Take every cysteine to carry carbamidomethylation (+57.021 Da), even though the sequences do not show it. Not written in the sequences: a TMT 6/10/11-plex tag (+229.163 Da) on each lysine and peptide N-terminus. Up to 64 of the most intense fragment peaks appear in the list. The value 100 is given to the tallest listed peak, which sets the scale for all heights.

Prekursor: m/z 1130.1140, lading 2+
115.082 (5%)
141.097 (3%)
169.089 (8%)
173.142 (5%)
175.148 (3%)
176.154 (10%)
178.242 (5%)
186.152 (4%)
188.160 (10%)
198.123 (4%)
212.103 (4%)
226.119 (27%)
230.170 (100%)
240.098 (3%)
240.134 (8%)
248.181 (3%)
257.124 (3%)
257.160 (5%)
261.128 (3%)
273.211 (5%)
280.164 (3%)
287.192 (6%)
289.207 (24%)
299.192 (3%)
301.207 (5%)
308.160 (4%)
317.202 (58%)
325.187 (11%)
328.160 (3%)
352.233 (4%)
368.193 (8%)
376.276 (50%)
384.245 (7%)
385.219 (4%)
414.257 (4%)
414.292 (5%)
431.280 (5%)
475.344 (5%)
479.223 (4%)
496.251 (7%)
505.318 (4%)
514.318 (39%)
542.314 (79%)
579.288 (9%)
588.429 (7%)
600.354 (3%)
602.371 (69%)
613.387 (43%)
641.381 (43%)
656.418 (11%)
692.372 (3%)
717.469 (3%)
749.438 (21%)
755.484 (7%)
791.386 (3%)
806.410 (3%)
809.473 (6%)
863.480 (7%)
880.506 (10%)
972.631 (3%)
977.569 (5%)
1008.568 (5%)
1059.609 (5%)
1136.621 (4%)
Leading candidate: SPQVPAAQQM[+15.9949]LNFPEK (confident)
PTMs: oxidation on M10
Chemical formula: C95[13C]8H165N23[15N]2O29S
Mass error: -0.0 ppm
Intensity explained: 78%
Bond coverage: 13 of 15
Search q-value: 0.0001
From protein: SWI/SNF complex subunit SMARCC1 (SMARCC1, Q92922)
Protein positions: 573-588
Species: Homo sapiens
Order not fixed by the main ion series: P5-A6, M10-L11
Assignments: 198.123 -> internal PQ-CO; 226.119 -> internal PQ; 230.170 -> cleaved tag; 240.134 -> internal PAA; 257.124 -> internal QQ; 261.128 -> internal M[+15.9949]L; 289.207 -> a1; 317.202 -> b1; 325.187 -> internal PQV; 328.160 -> internal AQQ; 368.193 -> internal PAAQ; 376.276 -> y1; 414.257 -> b2; 496.251 -> internal PAAQQ; 505.318 -> y2; 514.318 -> a3; 542.314 -> b3; 602.371 -> y3; 613.387 -> a4; 641.381 -> b4; 749.438 -> y4; 809.473 -> b6; 863.480 -> y5; 880.506 -> b7; 1008.568 -> b8; 1059.609 -> y7-CH4SO; 1136.621 -> b9

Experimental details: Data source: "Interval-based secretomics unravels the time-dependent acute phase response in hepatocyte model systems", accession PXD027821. The biological source of the sample is Homo sapiens. Sample conditions: material: secretome (cell culture supernatant). The proteins had been digested by trypsin. Measured on Q Exactive.